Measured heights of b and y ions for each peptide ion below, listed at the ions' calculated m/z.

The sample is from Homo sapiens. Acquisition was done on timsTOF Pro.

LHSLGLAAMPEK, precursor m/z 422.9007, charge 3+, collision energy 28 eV
251.150 | 54% [b2]
288.147 | 65% [y5²⁺]
373.208 | 47% [y3]
380.207 | 46% [y7²⁺]
408.718 | 100% [y8²⁺]
504.249 | 43% [y4]
508.288 | 86% [b5]
575.286 | 56% [y5]
577.305 | 78% [y11²⁺]
621.372 | 36% [b6]
646.323 | 77% [y6]
763.446 | 48% [b8]
816.428 | 11% [y8]

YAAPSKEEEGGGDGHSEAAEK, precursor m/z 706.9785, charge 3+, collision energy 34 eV
235.108 | 28% [b2]
276.155 | 20% [y2]
306.145 | 11% [b3]
347.193 | 15% [y3]
386.185 | 41% [y7²⁺]
414.696 | 24% [y8²⁺]
418.230 | 41% [y4]
472.209 | 24% [y9²⁺]
500.720 | 20% [y10²⁺]
547.272 | 4% [y5]
557.742 | 37% [y12²⁺]
560.251 | 25% [b11²⁺]
622.263 | 21% [y13²⁺]
634.304 | 34% [y6]
686.784 | 23% [y14²⁺]
743.316 | 12% [b15²⁺]
751.305 | 24% [y15²⁺]
771.363 | 27% [y7]
815.353 | 5% [y16²⁺]
828.385 | 10% [y8]
851.353 | 18% [b17²⁺]
858.869 | 22% [y17²⁺]
907.395 | 100% [y18²⁺]
922.390 | 12% [b19²⁺]
942.914 | 20% [y19²⁺]
943.412 | 25% [y9]
978.432 | 16% [y20²⁺]
986.911 | 26% [b20²⁺]
1000.433 | 10% [y10]
1005.452 | 23% [b9]
1114.476 | 21% [y12]
1176.517 | 5% [b12]
1243.519 | 5% [y13]
1291.544 | 10% [b13]

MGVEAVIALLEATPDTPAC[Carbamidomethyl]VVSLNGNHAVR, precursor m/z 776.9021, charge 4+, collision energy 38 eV
274.187 | 100% [y2]
288.138 | 25% [b3]
417.180 | 57% [b4]
482.283 | 41% [y4]
488.217 | 41% [b5]
583.325 | 68% [y11²⁺]
587.286 | 43% [b6]
596.326 | 22% [y5]
653.348 | 36% [y6]
663.341 | 44% [y12²⁺]
698.859 | 80% [y13²⁺]
700.370 | 56% [b7]
747.386 | 72% [y14²⁺]
767.391 | 59% [y7]
771.407 | 67% [b8]
797.910 | 26% [y15²⁺]
855.423 | 22% [y16²⁺]
880.475 | 46% [y8]
884.491 | 22% [b9]
903.949 | 52% [y17²⁺]
954.473 | 34% [y18²⁺]
967.507 | 14% [y9]
989.992 | 13% [y19²⁺]
997.575 | 67% [b10]
1066.575 | 11% [y10]
1111.055 | 25% [y21²⁺]
1325.674 | 34% [y12]

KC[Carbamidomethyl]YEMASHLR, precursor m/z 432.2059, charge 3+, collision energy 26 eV
213.135 | 46% [y3²⁺]
256.651 | 40% [y4²⁺]
288.203 | 14% [y2]
425.262 | 68% [y3]
452.196 | 11% [b3]
503.742 | 11% [y8²⁺]
504.207 | 6% [b8²⁺]
512.294 | 100% [y4]
581.239 | 24% [b4]
583.331 | 38% [y5]
712.279 | 11% [b5]
714.372 | 6% [y6]
843.414 | 52% [y7]
870.348 | 6% [b7]
1006.477 | 19% [y8]

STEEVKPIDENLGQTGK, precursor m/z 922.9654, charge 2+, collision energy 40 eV
305.182 | 12% [y3]
447.172 | 100% [b4]
490.262 | 38% [y5]
546.241 | 60% [b5]
603.346 | 58% [y6]
674.336 | 11% [b6]
717.389 | 24% [y7]
846.432 | 49% [y8]
884.472 | 60% [b8]
961.458 | 61% [y9]
1074.543 | 10% [y10]
1171.595 | 71% [y11]
1355.669 | 22% [b12]
1641.797 | 10% [b15]

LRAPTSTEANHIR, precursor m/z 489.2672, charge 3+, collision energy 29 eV
219.645 | 55% [b4²⁺]
270.156 | 58% [y4²⁺]
270.169 | 34% [b5²⁺]
288.203 | 63% [y2]
305.675 | 63% [y5²⁺]
341.230 | 65% [b3]
370.196 | 53% [y6²⁺]
420.720 | 21% [y7²⁺]
425.262 | 24% [y3]
464.236 | 51% [y8²⁺]
464.248 | 29% [b9²⁺]
514.760 | 48% [y9²⁺]
521.270 | 56% [b10²⁺]
539.305 | 100% [y4]
539.330 | 39% [b5]
589.799 | 63% [b11²⁺]
598.805 | 53% [y11²⁺]
610.342 | 65% [y5]
626.362 | 10% [b6]
727.410 | 46% [b7]
739.385 | 81% [y6]
840.432 | 33% [y7]
856.452 | 49% [b8]
927.464 | 17% [y8]
1041.532 | 46% [b10]

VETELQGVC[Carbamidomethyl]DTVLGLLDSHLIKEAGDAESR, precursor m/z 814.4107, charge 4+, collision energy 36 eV
229.118 | 19% [b2]
262.151 | 46% [y2]
330.166 | 50% [b3]
391.194 | 18% [y3]
459.209 | 56% [b4]
462.231 | 32% [y4]
481.731 | 46% [y9²⁺]
538.273 | 69% [y10²⁺]
572.293 | 22% [b5]
594.815 | 27% [y11²⁺]
634.279 | 27% [y6]
663.344 | 14% [y12²⁺]
700.351 | 49% [b6]
705.316 | 19% [y7]
706.860 | 22% [y13²⁺]
757.373 | 33% [b7]
764.374 | 27% [y14²⁺]
820.916 | 37% [y15²⁺]
834.359 | 6% [y8]
856.441 | 13% [b8]
877.458 | 37% [y16²⁺]
905.968 | 50% [y17²⁺]
962.454 | 33% [y9]
962.510 | 100% [y18²⁺]
1012.045 | 23% [y19²⁺]
1062.568 | 19% [y20²⁺]
1075.538 | 6% [y10]
1120.082 | 12% [y21²⁺]
1131.499 | 7% [b10]
1200.097 | 27% [y22²⁺]
1232.546 | 14% [b11]
1249.631 | 6% [y23²⁺]
1278.142 | 22% [y24²⁺]
1331.615 | 27% [b12]

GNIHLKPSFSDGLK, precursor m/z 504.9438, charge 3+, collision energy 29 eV
260.197 | 23% [y2]
317.218 | 29% [y3]
377.193 | 14% [y7²⁺]
380.727 | 45% [b7²⁺]
422.215 | 49% [b4]
425.719 | 80% [y8²⁺]
432.245 | 31% [y4]
489.766 | 52% [y9²⁺]
519.277 | 96% [y5]
535.299 | 15% [b5]
541.293 | 38% [b10²⁺]
598.807 | 38% [b11²⁺]
614.838 | 41% [y11²⁺]
627.317 | 24% [b12²⁺]
663.394 | 29% [b6]
666.346 | 38% [y6]
683.859 | 39% [b13²⁺]
753.378 | 35% [y7]
850.430 | 100% [y8]
978.525 | 71% [y9]
1091.609 | 7% [y10]